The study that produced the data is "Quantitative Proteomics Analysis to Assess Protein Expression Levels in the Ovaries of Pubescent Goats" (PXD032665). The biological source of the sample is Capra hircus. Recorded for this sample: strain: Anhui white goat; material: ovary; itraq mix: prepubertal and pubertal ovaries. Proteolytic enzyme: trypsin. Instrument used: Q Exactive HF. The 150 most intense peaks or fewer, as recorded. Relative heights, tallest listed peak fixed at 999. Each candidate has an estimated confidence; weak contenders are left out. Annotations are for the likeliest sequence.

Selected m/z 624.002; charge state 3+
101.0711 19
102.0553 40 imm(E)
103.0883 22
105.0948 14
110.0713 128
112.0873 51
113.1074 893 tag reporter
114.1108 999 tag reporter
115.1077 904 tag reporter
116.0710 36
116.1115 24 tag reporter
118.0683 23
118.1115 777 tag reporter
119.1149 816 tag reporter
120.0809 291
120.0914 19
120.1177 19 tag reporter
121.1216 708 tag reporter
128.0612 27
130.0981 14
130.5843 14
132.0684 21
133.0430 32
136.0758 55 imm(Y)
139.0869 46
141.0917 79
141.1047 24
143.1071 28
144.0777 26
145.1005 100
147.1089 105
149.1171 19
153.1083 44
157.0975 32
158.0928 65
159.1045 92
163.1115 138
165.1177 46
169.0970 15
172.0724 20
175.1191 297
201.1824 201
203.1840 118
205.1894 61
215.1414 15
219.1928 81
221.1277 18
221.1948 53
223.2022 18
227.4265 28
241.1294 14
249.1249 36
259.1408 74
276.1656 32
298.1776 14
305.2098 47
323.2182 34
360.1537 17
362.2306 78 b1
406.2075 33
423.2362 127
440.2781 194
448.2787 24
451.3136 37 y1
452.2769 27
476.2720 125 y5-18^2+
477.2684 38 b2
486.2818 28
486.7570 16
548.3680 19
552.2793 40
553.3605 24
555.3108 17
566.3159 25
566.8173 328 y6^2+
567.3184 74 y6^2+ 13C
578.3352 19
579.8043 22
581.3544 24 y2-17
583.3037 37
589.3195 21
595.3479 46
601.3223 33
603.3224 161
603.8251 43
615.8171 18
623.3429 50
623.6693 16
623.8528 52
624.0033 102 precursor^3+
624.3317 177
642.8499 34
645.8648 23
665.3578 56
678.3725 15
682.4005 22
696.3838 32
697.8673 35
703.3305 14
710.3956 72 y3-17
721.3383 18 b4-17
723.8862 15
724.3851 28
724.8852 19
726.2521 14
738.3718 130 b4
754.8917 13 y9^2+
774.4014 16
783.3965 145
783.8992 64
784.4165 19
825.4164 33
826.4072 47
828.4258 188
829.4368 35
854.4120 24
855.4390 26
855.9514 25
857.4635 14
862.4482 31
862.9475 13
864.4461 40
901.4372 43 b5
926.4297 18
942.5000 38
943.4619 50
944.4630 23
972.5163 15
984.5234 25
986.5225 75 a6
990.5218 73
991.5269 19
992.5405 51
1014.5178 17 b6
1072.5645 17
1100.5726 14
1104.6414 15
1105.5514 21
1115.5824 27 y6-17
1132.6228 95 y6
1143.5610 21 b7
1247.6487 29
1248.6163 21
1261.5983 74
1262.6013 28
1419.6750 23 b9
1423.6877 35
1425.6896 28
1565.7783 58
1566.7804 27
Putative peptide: (+304.21)-GDFNYLEEFK(+304.21)
P(correct): 0.70
Observed mass: 1868.984 Da